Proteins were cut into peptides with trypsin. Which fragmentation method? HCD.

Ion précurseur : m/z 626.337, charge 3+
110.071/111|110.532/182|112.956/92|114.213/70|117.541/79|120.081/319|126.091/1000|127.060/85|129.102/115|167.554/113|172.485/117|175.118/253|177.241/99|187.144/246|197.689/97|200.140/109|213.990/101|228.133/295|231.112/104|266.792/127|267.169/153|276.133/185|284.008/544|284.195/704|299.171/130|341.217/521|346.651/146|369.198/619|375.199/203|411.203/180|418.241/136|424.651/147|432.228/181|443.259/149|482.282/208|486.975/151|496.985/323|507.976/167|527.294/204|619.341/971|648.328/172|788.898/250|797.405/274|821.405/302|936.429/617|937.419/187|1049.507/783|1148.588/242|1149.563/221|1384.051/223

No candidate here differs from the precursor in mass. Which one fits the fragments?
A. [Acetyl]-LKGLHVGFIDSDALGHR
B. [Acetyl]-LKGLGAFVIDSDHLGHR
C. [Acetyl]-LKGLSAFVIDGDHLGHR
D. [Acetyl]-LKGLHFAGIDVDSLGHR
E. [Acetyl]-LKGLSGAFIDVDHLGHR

Candidate B. Counting the matched b and y ions gives 6 for A, 13 for B, 7 for C, 6 for D and 7 for E.

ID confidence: confident, 98%
Annotation: H immonium 110.071, F immonium 120.081, y1 175.118, int GLG 228.133, b2-NH3 267.169, int GAF 276.133, b2 284.195, int GLGA 299.171, b3 341.217, y3 369.198, int GAFV 375.199, y7++ 411.203, y4 482.282, y5 619.341, y11++ 648.328, y15-NH3++ 788.898, y15++ 797.405, y7 821.405, y8 936.429, y9 1049.507, y10 1148.588